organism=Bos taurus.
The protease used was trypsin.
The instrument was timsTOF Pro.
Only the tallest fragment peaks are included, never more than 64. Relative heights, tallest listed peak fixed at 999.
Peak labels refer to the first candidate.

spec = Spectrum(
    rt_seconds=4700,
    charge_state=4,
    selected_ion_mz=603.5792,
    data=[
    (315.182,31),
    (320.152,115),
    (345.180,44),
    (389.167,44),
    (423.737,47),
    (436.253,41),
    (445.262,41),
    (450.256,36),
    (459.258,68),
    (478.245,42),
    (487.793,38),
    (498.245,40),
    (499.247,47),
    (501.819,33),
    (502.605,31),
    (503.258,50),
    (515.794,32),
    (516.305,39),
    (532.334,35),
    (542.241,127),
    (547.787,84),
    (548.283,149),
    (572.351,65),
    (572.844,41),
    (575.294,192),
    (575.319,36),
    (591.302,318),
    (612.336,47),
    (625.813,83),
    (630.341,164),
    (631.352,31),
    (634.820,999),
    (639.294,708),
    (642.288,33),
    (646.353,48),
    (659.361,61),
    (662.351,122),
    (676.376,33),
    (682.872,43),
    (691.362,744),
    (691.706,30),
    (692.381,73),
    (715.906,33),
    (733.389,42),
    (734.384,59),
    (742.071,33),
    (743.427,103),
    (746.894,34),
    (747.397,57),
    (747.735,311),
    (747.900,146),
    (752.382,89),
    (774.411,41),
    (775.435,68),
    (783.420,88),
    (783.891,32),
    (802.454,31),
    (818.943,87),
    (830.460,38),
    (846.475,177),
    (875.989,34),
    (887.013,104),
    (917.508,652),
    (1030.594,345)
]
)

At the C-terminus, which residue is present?
Residue: arginine (R).

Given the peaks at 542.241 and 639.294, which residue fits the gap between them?
The gap comes to 97.053. The residue that fits is proline (P), residue mass 97.053.

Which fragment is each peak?
y4 = 542.24; y5 = 639.29; y5++ = 320.15; y6 = 752.38; y8++ = 498.25; y9++ = 547.79; y10++ = 591.30; y11++ = 634.82; y12++ = 691.36; y13++ = 747.90; y14++ = 783.42; y15++ = 818.94; y20+++ = 747.74; b6 = 662.35; b7 = 775.44; b8 = 846.48; b8++ = 423.74; b9 = 917.51; b9++ = 459.26; b10 = 1030.59; b10++ = 515.79; b11++ = 572.35; b13++ = 659.36; b16++ = 830.46; b17++ = 887.01; y5-CH4SO = 575.29; y11-H2O++ = 625.81; y13-CH4SO++ = 715.91; y14-H2O++ = 774.41; b9-H2O++ = 450.26; int SSVD = 389.17

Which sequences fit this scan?
AVTDKFLAAIISSVDKIPYGM(ox)R, secure, 99%